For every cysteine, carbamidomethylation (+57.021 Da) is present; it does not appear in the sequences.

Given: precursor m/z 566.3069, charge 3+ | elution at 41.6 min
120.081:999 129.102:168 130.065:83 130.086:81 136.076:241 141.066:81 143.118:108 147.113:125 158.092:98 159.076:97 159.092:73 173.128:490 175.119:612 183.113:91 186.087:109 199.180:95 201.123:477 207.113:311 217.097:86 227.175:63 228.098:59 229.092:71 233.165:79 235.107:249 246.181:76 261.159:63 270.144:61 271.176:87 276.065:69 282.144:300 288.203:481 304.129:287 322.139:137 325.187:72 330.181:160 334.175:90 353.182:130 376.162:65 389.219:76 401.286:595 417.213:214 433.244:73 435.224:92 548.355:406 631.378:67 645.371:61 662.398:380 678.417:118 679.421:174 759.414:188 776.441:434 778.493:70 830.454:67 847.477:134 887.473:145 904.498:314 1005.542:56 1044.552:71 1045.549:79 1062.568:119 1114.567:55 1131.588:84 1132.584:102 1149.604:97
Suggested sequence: ISFSLSGTGANNFILR
Match confidence: secure
PTMs: none
Elemental formula: C76H121N21O23
Mass error: +2.6 ppm
Share of listed intensity explained: 79%
Measured neutral mass: 1695.899 Da
Labelled peaks:
ion	m/z
y1	175.119
y2	288.203
y3	401.286
y4	548.355
y5	662.398
y6	776.441
y7	847.477
y8	904.498
y9	1005.542
y10	1062.568
y11	1149.604
b2	201.123
b4	435.224
y1-NH3	158.092
y2-NH3	271.176
y5-NH3	645.371
y6-NH3	759.414
y7-NH3	830.454
y8-NH3	887.473
y10-H2O	1044.552
y10-NH3	1045.549
y11-H2O	1131.588
y11-NH3	1132.584
b2-H2O	183.113
b3-H2O	330.181
b4-H2O	417.213
a2	173.128
int(GT-H2O)	141.066
int(GT)	159.076
int(AN)	186.087
int(IL-CO)	199.180
int(SF-CO)	207.113
int(SF-H2O)	217.097
int(IL)	227.175
int(NN)	229.092
int(FI-CO)	233.165
int(SF)	235.107
int(FI)	261.159
int(SFS-H2O)	304.129
int(SFS)	322.139
int(NNF)	376.162
imm F	120.081

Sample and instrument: Digestion protease: trypsin. The mass spectrometer used was Q Exactive, with HCD as the fragmentation method.